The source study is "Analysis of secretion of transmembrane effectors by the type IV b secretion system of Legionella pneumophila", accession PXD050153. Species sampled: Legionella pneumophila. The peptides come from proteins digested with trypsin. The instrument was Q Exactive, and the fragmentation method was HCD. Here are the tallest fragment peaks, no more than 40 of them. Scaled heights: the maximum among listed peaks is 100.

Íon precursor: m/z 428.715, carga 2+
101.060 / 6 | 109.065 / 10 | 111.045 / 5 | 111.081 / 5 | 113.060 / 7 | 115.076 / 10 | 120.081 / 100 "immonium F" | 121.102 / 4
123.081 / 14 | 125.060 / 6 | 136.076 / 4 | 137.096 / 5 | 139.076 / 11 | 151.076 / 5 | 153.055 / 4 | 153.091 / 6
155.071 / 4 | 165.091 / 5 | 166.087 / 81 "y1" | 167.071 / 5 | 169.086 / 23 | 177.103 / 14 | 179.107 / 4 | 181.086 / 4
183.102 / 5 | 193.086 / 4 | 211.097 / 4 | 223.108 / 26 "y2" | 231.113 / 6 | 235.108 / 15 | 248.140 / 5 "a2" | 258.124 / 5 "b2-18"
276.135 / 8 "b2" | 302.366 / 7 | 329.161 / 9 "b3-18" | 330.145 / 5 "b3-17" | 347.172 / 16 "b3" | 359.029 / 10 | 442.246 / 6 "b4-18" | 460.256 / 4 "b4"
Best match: QFALSSGF (high)
Modifications: none
Molecular formula: C40H57N9O12
Bond coverage: 5 of 7
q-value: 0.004
Measured neutral mass: 855.415 Da